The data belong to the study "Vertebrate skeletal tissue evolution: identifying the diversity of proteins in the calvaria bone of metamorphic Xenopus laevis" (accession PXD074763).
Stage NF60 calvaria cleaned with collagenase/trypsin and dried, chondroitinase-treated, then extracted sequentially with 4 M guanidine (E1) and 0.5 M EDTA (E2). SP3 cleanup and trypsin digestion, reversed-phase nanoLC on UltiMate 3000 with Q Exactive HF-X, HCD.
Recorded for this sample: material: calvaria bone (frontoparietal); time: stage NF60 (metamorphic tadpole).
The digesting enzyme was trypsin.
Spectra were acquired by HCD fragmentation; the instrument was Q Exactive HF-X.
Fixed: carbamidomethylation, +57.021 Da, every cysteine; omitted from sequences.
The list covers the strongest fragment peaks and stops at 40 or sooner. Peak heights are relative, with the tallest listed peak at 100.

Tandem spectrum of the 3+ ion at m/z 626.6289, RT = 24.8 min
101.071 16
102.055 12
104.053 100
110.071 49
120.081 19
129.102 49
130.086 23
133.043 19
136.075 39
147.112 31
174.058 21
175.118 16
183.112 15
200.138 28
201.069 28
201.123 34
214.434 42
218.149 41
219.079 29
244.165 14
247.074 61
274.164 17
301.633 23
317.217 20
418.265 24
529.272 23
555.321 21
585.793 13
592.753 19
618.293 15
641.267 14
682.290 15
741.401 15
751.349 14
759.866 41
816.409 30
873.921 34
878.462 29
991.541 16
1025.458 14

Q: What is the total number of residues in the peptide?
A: 15 amino acid residues.

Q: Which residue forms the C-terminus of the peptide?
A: Lysine, written K.

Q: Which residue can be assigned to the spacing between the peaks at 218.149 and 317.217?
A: Gap 99.068: valine (V), residue mass 99.068.

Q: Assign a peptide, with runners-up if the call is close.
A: MDICETHLHWHTVAK (prob. 0.99)

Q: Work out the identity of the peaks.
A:
imm. M	104.053
b2	247.074
imm. H	110.071
y1-H2O	129.102
y12^2	759.866
y2	218.149
y14^2	873.921
y2-NH3	201.123
y1	147.112
y13^2	816.409
a2	219.079
y7	878.462
y2-H2O	200.138
y4	418.265
y1-NH3	130.086
y5	555.321
y3	317.217
imm. C(cam)	133.043
y8	991.541
y6	741.401
y12-NH3^2	751.349
imm. E	102.055